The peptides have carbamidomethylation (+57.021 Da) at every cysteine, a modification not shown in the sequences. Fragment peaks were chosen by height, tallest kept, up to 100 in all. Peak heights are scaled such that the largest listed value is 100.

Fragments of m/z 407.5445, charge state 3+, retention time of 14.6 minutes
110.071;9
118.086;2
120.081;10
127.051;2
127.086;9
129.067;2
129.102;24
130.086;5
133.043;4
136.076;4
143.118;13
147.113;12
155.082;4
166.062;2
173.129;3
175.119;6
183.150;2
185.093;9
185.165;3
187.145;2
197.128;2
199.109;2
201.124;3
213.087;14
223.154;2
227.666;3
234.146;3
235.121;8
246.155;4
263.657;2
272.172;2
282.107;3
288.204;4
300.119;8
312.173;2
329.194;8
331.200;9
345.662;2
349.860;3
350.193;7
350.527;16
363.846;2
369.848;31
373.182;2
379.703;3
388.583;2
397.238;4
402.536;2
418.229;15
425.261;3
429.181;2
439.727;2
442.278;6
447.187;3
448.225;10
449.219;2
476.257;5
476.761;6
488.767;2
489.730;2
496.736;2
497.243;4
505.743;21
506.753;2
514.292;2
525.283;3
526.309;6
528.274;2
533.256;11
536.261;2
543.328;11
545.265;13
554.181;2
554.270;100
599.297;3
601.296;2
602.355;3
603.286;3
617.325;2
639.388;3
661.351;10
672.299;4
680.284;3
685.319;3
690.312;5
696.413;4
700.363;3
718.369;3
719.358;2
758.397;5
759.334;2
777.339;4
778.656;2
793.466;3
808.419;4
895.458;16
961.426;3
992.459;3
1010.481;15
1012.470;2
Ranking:
  LPDSFKDSPSK	99%
Modified residues: none
Molecular formula: C54H85N13O19
Monoisotopic mass: 1219.6085 Da
Error: +2.6 ppm
Intensity explained: 57%
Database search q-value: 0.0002
Organism: Homo sapiens
Order not shown by the fragments: none
Matched peaks:
147.113	y1
234.146	y2
331.200	y3
418.229	y4
533.256	y5
661.351	y6
808.419	y7
895.458	y8
448.225	y8++
1010.481	y9
505.743	y9++
554.270	y10++
369.848	y10+++
129.102	y1-H2O
130.086	y1-NH3
992.459	y9-H2O
496.736	y9-H2O++
545.265	y10-H2O++
183.150	a2
185.093	int. SP
213.087	int. PD
282.107	int. PDS-H2O
300.119	int. PDS
447.187	int. PDSF
690.312	int. PDSFKD
120.081	immonium F

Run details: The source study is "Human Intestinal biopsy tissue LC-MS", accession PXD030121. This one is from Homo sapiens. The digest was prepared with trypsin. The instrument was Orbitrap Exploris 480, and the fragmentation method was HCD.